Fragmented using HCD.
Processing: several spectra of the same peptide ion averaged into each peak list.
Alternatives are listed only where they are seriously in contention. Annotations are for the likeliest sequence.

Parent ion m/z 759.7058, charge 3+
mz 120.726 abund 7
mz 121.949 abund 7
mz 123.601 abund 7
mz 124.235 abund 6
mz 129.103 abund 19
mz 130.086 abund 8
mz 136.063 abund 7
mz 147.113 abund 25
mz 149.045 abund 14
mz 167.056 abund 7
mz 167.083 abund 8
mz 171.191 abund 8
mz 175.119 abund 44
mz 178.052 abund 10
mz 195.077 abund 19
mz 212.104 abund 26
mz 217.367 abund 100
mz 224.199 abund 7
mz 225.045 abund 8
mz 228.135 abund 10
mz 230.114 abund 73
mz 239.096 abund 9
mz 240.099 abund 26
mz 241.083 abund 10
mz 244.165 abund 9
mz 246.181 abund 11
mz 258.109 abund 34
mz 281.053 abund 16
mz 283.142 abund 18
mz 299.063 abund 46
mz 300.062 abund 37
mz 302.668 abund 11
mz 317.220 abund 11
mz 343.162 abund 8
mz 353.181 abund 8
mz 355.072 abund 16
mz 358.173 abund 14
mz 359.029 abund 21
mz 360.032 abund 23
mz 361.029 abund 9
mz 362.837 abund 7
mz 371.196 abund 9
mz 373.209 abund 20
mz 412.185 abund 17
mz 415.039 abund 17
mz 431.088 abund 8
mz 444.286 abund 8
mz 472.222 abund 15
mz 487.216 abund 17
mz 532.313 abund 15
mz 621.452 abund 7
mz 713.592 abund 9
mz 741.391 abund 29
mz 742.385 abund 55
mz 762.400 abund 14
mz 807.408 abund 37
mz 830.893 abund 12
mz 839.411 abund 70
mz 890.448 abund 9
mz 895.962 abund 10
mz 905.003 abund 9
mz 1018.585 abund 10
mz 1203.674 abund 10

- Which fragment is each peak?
  147.113 is y1 +K, 246.181 is y2 +V, 317.220 is y3 +A, 532.313 is y5 +SQ, 762.400 is y7 +TE, 839.411 is y15++, 895.962 is y16++ +I, 230.114 is b2 +TQ, 358.173 is b3 +Q, 487.216 is b4 +E, 129.103 is y1-H2O, 130.086 is y1-NH3, 807.408 is y15-CH4SO++, 830.893 is y15-NH3++, 212.104 is b2-H2O, 283.142 is int(PNA), 353.181 is int(QEI-H2O), 371.196 is int(QEI), 412.185 is int(PNAE)

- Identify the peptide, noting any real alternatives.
  TQQEIPNAETM[Oxidation]KQTESQAVK [very strong, 99%]

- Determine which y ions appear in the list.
  y1, y2, y3, y5, y7, y15 and y16.